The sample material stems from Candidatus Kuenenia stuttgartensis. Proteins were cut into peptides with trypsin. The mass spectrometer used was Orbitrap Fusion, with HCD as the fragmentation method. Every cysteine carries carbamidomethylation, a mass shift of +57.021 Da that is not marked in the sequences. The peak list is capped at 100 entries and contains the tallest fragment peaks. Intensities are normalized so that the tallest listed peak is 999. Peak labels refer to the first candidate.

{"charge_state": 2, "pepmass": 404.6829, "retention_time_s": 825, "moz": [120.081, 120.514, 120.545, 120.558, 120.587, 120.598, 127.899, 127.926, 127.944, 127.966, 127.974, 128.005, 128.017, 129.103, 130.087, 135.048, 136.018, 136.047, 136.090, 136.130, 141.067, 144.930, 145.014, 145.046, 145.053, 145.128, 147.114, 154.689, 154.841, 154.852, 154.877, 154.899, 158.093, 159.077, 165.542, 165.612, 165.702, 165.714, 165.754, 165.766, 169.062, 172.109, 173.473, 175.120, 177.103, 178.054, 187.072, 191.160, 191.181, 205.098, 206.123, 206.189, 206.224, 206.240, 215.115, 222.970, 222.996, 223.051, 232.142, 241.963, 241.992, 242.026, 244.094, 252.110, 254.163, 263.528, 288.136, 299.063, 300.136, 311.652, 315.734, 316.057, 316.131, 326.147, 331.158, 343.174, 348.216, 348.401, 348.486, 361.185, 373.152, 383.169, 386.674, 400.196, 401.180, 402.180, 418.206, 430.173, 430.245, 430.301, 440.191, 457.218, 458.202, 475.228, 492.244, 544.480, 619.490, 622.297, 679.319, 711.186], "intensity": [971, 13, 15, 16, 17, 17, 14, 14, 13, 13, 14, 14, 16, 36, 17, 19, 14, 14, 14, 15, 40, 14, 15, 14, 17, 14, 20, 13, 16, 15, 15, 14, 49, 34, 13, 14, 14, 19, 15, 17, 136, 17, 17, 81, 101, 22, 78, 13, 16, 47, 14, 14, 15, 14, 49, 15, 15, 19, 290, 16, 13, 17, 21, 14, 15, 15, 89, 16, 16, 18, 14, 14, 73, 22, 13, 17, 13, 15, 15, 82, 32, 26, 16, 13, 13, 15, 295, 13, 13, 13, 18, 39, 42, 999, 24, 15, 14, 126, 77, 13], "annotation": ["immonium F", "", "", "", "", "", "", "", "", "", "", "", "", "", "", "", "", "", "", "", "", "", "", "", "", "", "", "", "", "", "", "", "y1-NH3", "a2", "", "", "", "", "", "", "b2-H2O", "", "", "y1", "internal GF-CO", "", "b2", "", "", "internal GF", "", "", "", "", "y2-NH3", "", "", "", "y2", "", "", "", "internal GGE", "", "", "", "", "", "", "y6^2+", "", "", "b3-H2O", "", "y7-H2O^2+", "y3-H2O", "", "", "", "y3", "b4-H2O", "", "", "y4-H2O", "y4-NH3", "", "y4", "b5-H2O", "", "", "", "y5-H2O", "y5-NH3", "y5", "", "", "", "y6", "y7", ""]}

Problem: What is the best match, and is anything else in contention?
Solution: {"EGFGGEGR": 0.99}

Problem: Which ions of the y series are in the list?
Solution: y1, y2, y3, y4, y5, y6 and y7.

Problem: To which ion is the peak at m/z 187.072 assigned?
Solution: Peak m/z 187.072 -> b2: the first 2 residues (EG), charge 1+.

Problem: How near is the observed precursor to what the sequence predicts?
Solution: The error is +0.1 ppm, given a calculated m/z of 404.6828.

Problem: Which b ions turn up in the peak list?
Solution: b2.